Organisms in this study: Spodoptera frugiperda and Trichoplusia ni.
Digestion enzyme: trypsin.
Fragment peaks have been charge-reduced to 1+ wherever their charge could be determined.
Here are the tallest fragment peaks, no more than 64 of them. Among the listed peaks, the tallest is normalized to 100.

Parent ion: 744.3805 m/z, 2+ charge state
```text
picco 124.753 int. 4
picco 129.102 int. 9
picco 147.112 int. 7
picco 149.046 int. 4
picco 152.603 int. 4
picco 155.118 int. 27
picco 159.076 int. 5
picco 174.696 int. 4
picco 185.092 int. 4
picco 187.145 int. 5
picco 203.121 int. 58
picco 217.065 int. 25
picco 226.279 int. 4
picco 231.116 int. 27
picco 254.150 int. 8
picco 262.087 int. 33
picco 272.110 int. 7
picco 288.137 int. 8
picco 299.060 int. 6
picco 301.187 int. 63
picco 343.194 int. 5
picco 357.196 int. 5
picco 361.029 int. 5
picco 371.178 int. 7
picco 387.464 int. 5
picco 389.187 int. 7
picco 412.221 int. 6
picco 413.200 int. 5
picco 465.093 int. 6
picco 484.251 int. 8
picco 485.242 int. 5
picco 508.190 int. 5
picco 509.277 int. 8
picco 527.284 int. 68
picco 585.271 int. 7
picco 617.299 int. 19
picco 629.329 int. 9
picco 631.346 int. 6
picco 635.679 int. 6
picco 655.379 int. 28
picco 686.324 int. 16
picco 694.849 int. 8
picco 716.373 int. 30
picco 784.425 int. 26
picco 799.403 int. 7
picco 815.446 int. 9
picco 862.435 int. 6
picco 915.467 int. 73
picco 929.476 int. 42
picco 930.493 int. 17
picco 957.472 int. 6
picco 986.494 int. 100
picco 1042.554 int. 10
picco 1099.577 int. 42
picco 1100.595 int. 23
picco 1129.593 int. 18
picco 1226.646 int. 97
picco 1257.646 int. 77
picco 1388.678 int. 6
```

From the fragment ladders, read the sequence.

Given a precursor m/z of 744.3805 and a charge of 2+, the neutral mass equals 1486.746 Da.

y series, C-terminal end first, starting from the mass of water plus a proton (19.018):
y1 147.112: +128.094 = K
y3 301.187: +154.075 = a gap consistent with G + P
y5 527.284: +226.097 = a gap consistent with E + P
y6 655.379: +128.095 = K
y7 784.425: +129.046 = E
y8 915.467: +131.042 = M
y9 986.494: +71.027 = A
y10 1099.577: +113.083 = L/I
y12 1257.646: +158.069 = a gap consistent with A + S, or G + T
y13 1388.678: +131.032 = M
Delta mass, final y ion to intact peptide (MH+): 99.08 = V

b series from the N-terminal end, starting value H+ (1.007):
b2 231.116: +230.109 = a gap consistent with E + T, or M + V
b3 288.137: +57.021 = G
b4 389.187: +101.050 = T

So far the sequence reads VMGTLAMEK<gap 226.097><gap 154.075>K, with masses in place of the unread parts. I and L are not distinguished.

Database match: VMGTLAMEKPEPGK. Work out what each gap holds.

PE weighs 226.095, for the gap of 226.097.
PG weighs 154.074, for the gap of 154.075.
The whole peptide comes to 1486.752 Da, against 1486.746 measured.

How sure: high, 99%
Ions assigned:
- 147.11: y1
- 301.19: y3
- 527.28: y5
- 655.38: y6
- 784.43: y7
- 915.47: y8
- 986.49: y9
- 1099.58: y10
- 1257.65: y12
- 629.33: y12^2
- 1388.68: y13
- 694.85: y13^2
- 231.12: b2
- 288.14: b3
- 389.19: b4
- 129.10: y1-H2O
- 412.22: y4-H2O
- 413.20: y4-NH3
- 509.28: y5-H2O
- 485.24: y9-NH3^2
- 371.18: b4-H2O
- 484.25: b5-H2O
- 686.32: b7-H2O
- 203.12: a2
- 159.08: GT internal